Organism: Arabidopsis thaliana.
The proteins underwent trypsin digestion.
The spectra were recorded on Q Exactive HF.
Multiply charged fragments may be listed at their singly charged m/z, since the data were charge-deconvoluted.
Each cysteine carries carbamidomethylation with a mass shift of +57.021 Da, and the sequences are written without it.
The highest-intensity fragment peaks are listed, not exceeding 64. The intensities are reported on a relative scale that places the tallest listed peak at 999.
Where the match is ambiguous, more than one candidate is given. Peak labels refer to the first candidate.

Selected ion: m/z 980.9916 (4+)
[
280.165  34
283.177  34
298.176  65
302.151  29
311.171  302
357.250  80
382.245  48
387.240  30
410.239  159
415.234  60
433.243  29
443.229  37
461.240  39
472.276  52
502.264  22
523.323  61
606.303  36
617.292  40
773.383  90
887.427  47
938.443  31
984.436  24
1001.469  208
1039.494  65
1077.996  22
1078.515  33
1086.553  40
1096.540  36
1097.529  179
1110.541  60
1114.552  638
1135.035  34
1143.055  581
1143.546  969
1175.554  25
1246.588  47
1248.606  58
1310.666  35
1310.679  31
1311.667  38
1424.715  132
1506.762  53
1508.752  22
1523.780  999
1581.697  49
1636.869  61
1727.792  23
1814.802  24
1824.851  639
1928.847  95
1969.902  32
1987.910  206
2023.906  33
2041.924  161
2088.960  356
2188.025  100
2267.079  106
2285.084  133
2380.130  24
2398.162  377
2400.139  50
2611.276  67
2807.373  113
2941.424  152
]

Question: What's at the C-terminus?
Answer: Lysine, symbol K.

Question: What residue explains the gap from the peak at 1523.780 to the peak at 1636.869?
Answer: The step is 113.089; leucine or isoleucine (L/I) has residue mass 113.084 and matches it.

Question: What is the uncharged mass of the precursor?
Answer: Subtract 1.00728 from the m/z and multiply the result by 4: 3919.937 Da.

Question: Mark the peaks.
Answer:
280.165  internal PVT-H2O
298.176  internal PVT
302.151  b3
311.171  internal PVN
357.250  y3
387.240  a4
410.239  internal PVNV
415.234  b4
461.240  internal PVTY
472.276  y4
502.264  b5
523.323  internal PVNVL
617.292  b6
773.383  b8
887.427  b9
938.443  y8
984.436  b10-NH3
1001.469  b10
1039.494  y9
1086.553  a11
1096.540  b11-H2O
1097.529  b11-NH3
1110.541  y10
1114.552  b11
1143.055  y21++
1310.679  b13
1424.715  b14
1506.762  b15-NH3
1508.752  y28-H2O++
1523.780  b15
1636.869  b16
1727.792  y16
1824.851  y17
1969.902  y18-H2O
1987.910  y18
2088.960  y19
2188.025  y20
2267.079  y21-H2O
2285.084  y21
2398.162  y22
2611.276  y24

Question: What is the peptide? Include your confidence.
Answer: PFGISDGVNNLPVNVLPVTYPGQSHAHATYSTDDLPK
Posterior probability: 0.99
Not ruled out: nothing close